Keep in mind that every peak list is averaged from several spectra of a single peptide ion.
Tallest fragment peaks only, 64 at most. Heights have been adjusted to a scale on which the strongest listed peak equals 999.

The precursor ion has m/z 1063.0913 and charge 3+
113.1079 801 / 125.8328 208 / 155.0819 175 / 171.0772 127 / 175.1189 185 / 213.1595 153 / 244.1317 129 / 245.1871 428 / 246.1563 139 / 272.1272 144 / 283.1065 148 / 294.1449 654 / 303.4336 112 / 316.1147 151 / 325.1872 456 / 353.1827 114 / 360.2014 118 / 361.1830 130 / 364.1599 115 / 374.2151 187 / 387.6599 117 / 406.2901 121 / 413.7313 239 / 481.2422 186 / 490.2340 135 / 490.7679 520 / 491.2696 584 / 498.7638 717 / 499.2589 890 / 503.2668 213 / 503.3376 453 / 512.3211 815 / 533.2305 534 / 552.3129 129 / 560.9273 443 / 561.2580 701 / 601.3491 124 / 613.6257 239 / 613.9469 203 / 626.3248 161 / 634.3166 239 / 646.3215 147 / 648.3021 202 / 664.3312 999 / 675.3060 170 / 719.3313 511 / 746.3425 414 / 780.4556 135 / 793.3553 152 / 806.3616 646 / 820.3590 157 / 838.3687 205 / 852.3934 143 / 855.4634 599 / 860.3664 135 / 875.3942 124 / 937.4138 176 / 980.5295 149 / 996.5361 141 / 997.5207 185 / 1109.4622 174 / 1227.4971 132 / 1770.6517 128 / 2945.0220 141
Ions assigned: y1 +R (175.1189); y2 +A (246.1563); y3 +Q (374.2151); y4 +E (503.2668); y6 +SE (719.3313); y7 +S (806.3616); y8 +M (937.4138); y10 +GN[Deamidated] (1109.4622)
Proposed peptides:
- NASNDGSEGMLGAGTGMDANGGNGN[Deamidated]MSSEEQAR, uncertain, 55%
- NASNDGSEGMLGAGTGMDANGGN[Deamidated]GNMSSEEQAR, outside chance, 15%
- NASNDGSEGMLGAGTGMDAN[Deamidated]GGNGNMSSEEQAR, outside chance, 10%

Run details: Sample species: Escherichia coli. Ion dissociation was performed by HCD.